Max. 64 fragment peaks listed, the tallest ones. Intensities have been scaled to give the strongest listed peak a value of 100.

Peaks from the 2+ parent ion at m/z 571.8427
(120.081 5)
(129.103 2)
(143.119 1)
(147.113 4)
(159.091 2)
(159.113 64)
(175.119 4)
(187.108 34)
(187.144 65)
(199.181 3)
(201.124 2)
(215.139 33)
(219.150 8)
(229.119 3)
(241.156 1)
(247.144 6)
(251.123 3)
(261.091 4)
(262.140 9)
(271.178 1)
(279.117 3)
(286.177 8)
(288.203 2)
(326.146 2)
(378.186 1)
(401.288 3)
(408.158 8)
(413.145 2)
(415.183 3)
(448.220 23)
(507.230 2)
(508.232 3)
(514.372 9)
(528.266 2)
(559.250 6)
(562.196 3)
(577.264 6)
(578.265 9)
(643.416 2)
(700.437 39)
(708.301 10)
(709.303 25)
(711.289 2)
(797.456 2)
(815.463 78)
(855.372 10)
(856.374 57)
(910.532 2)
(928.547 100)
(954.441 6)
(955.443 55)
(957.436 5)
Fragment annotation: 175.12 y(1), 187.14 a(2), 201.12 internal-ID-CO, 215.14 b(2), 229.12 internal-ID, 271.18 y(2)-NH3, 288.20 y(2), 401.29 y(3), 415.18 internal-IDGE, 514.37 y(4), 643.42 y(5), 700.44 y(6), 797.46 y(7)-H2O, 815.46 y(7), 910.53 y(8)-H2O, 928.55 y(8)
Ranked matches:
- TLIDGELIIR, secure, 99%
Mods: none; Calculated mass: 1141.6707 Da; Error: +0.2 ppm; Explained intensity: 47%; Bonds covered: 8 of 9; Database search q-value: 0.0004; Neutral mass: 1141.671 Da

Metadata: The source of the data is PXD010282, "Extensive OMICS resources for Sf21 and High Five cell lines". The study's record names Spodoptera frugiperda and Trichoplusia ni. Recorded for this sample: strain: High Five; material: cells; extract: tryptic peptides, high pH reversed-phase prefractionated; method: MaxQuant Andromeda peak list, HCD FTMS. For digestion, trypsin was used. Fragment peaks have been charge-reduced to 1+ wherever their charge could be determined.